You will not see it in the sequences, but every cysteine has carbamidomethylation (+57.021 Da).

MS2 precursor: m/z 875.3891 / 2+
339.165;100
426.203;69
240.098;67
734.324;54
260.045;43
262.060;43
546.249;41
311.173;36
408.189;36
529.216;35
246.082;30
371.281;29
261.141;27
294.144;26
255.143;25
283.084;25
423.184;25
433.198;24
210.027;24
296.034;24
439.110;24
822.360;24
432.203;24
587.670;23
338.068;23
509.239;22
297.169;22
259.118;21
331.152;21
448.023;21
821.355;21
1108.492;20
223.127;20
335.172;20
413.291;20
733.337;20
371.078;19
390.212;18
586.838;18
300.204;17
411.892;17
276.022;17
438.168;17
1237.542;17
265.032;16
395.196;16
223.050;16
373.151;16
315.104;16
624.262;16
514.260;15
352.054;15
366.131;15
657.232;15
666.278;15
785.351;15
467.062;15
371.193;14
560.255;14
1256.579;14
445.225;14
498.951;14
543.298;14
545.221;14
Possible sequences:
  [Gln->pyro-Glu]-QQVSSESSLSTSNPCR, secure, 99%
PTMs: cyclisation to pyroglutamate on the N-terminus | Elemental formula: C68H112N22O30S | Monoisotopic mass: 1748.7635 Da | Precursor mass error: +0.1 ppm | Cleavages seen: 9 of 15 | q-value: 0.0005 | Order not shown by the fragments: Q1-Q2, S7-L9, T11-S12, P14-R16
Ion assignments: 240.098 -> b2, 311.173 -> a3, 339.165 -> b3, 408.189 -> b4-H2O, 426.203 -> b4, 432.203 -> y3, 529.216 -> y4-NH3, 546.249 -> y4, 624.262 -> b6-H2O, 734.324 -> y6, 821.355 -> y7, 1108.492 -> y10, 1237.542 -> y11

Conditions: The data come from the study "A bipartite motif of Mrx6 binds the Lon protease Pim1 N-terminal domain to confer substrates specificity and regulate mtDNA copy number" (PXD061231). In terms of species, the sample is from Saccharomyces cerevisiae. Conditions of this sample: material: mitochondria. Digestion of the proteins employed trypsin. Instrument used: impact II. The peak lists were processed by MaxQuant, which moves fragments of known charge to their 1+ m/z.